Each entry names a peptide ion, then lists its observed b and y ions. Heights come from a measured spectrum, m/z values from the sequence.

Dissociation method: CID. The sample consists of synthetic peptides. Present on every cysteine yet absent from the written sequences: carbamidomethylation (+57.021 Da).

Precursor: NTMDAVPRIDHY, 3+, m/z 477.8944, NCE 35
182.081 (0.31) <y1>
216.098 (0.17) <b2>
274.129 (0.01) <y4 2+>
319.140 (0.02) <y2>
347.138 (0.03) <b3>
352.180 (0.01) <y5 2+>
400.706 (0.10) <y6 2+>
434.167 (0.06) <y3>
443.216 (0.04) <b8 2+>
450.240 (0.17) <y7 2+>
462.165 (0.04) <b4>
485.759 (0.18) <y8 2+>
499.758 (0.01) <b9 2+>
543.272 (0.58) <y9 2+>
547.251 (0.01) <y4>
557.271 (0.01) <b10 2+>
608.793 (1.00) <y10 2+>
625.801 (0.25) <b11 2+>
632.271 (0.01) <b6>
659.316 (0.12) <y11 2+>
729.324 (0.01) <b7>
800.405 (0.02) <y6>
899.473 (0.01) <y7>
970.510 (0.01) <y8>

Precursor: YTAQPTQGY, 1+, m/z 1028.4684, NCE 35
336.155 (0.01) <b3>
464.214 (0.12) <b4>
468.209 (0.05) <y4>
565.262 (1.00) <y5>
662.314 (0.21) <b6>
693.320 (0.26) <y6>
764.357 (0.18) <y7>
790.373 (0.84) <b7>
847.394 (0.38) <b8>
865.405 (0.03) <y8>

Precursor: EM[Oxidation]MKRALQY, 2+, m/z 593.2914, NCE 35
182.081 (0.06) <y1>
268.614 (0.01) <b4 2+>
277.085 (0.14) <b2>
310.140 (0.28) <y2>
325.685 (0.01) <y5 2+>
346.665 (0.01) <b5 2+>
382.183 (0.02) <b6 2+>
408.126 (0.06) <b3>
423.224 (0.08) <y3>
438.725 (0.24) <b7 2+>
455.252 (0.25) <y7 2+>
494.261 (1.00) <y4>
502.754 (0.93) <b8 2+>
528.770 (0.89) <y8 2+>
536.221 (0.02) <b4>
650.362 (0.65) <y5>
692.322 (0.12) <b5>
763.359 (0.12) <b6>
778.457 (0.31) <y6>
876.443 (0.70) <b7>
909.497 (0.53) <y7>
1004.502 (0.05) <b8>
1056.533 (0.04) <y8>